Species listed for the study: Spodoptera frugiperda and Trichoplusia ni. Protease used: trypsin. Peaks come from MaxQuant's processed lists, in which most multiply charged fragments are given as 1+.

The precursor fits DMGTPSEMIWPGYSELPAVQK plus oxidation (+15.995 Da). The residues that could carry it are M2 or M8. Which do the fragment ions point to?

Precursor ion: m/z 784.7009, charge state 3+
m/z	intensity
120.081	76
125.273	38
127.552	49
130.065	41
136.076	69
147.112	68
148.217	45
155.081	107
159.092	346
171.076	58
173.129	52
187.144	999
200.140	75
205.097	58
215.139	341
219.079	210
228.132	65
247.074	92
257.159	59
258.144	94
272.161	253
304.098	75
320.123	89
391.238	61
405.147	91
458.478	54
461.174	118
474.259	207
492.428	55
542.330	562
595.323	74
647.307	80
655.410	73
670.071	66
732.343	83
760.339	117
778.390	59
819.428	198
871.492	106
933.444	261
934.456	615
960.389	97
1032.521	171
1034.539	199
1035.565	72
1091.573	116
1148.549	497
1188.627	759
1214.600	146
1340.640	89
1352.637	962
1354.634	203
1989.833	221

Fits M8, not M2: b2 at 247.074, b3 at 304.098 and b4 at 405.147. The residue carrying it is M8: DMGTPSEM[+15.9949]IWPGYSELPAVQK.

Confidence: near certain
Fragment ions: 1188.627 (y11), 542.330 (y5), 159.092 (Imm-W), 219.079 (a2), 1034.539 (y9), 461.174 (internal PSEM[+15.9949]), 760.339 (internal PSEM[+15.9949]IW), 1091.573 (y10), 871.492 (y8), 960.389 (b9-18), 258.144 (y2-17), 247.074 (b2), 405.147 (b4), 647.307 (internal PGYSEL), 304.098 (b3), 655.410 (y6), 136.076 (Imm-Y), 147.112 (y1), 257.159 (y2-18)